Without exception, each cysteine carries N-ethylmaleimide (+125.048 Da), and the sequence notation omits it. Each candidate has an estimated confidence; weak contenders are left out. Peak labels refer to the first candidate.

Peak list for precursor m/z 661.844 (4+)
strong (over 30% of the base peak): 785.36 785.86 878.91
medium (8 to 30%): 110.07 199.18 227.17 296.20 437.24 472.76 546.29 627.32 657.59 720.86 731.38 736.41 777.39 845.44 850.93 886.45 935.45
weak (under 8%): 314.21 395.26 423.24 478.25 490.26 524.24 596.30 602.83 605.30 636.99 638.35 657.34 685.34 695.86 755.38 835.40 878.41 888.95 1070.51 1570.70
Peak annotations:
mz,ion
110.07,Imm-H
437.24,b8(2+)
472.76,b9(2+)
478.25,y8(2+)
490.26,y4
546.29,b10(2+)
602.83,b11(2+)
627.32,y5
636.99,y17(3+)
638.35,b12(2+)
657.34,parent-H2O(4+)
657.59,parent-NH3(4+)
685.34,y12(2+)
695.86,b13(2+)
720.86,y13(2+)
731.38,b14(2+)
736.41,b7
755.38,y6
777.39,y14(2+)
845.44,b16(2+)
850.93,y15(2+)
886.45,y16(2+)
888.95,b17(2+)
1070.51,y9
Call: [+42.0106]-AARPVAQHAFLADALDSLQHSVER
Posterior probability: 99%
Mods: acetylation on the N-terminus
Chemical formula: C115H182N36O36
Calculated monoisotopic mass: 2643.3517 Da
Intensity explained: 46%
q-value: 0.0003
Observed mass: 2643.347 Da
Order taken from the database: A1-Q7, S21-R24

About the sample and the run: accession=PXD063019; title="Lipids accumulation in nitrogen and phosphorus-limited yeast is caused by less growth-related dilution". Species listed for the study: Yarrowia lipolytica and Rhodotorula toruloides. Conditions of this sample: strain: IFO0880; material: cells; method: label-free data-dependent acquisition, Orbitrap Fusion Lumos. Protease for the digest: trypsin. Peptide fragmentation: HCD.